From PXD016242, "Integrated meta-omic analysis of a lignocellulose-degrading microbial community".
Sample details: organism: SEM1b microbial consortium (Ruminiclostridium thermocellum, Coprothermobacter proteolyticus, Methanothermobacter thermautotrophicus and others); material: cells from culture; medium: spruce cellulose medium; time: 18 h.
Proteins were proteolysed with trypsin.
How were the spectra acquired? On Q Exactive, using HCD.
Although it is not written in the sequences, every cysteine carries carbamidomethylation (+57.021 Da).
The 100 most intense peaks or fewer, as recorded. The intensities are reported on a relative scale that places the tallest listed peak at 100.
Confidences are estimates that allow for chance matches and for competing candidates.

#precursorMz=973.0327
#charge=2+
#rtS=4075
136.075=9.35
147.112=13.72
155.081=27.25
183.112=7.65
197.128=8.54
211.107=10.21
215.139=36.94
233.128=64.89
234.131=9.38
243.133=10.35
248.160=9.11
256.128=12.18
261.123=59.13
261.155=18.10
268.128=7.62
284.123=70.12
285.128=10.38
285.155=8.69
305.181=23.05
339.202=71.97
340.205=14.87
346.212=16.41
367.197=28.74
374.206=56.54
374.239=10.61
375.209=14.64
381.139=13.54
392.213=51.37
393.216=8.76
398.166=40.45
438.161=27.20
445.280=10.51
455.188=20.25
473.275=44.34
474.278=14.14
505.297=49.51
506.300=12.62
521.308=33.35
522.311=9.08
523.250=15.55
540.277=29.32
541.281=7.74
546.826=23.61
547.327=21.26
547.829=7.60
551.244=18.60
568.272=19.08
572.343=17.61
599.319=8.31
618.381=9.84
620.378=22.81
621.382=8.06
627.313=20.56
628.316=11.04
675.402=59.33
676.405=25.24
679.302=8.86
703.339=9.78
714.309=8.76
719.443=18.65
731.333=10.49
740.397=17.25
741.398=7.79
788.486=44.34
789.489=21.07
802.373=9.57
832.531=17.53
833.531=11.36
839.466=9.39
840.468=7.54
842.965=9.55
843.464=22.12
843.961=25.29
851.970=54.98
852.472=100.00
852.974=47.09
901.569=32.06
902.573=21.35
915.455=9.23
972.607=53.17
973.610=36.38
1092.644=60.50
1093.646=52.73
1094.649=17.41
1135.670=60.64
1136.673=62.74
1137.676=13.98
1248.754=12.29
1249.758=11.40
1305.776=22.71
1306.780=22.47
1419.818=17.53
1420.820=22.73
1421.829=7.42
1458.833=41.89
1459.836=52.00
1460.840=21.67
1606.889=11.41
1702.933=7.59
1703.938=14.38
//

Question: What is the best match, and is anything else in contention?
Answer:
1. ELPGENGLYALLGILSGTK, almost certain, 99%

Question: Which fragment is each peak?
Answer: 852.472: y17(2+) M+1, 284.123: internal-PGE, 1136.673: y11 M+1, 1135.670: y11, 675.402: y7, 374.206: y4-H2O, 851.970: y17(2+), 392.213: y4, 505.297: y5, 852.974: y17(2+) M+2, 788.486: y8, 398.166: internal-PGEN, 215.139: a2, 901.569: y9, 843.961: y17-NH3(2+) M+1, 676.405: y7 M+1, 305.181: y3, 1420.820: y14 M+1, 1305.776: y13, 1306.780: y13 M+1, 843.464: y17-NH3(2+), 902.573: y9 M+1, 789.489: y8 M+1, 455.188: internal-PGENG, 568.272: internal-PGENGL, 1419.818: y14, 375.209: y4-H2O M+1, 1703.938: y17 M+1, 1137.676: y11 M+2, 147.112: y1, 506.300: y5 M+1, 1248.754: y12, 1249.758: y12 M+1, 285.128: internal-PGE M+1, 243.133: b2, 618.381: y6, 842.965: y17-H2O(2+), 136.075: imm Y, 248.160: y2, 679.302: b7-H2O, 393.216: y4 M+1, 285.155: internal-NGL, 1702.933: y17, 1421.829: y14 M+2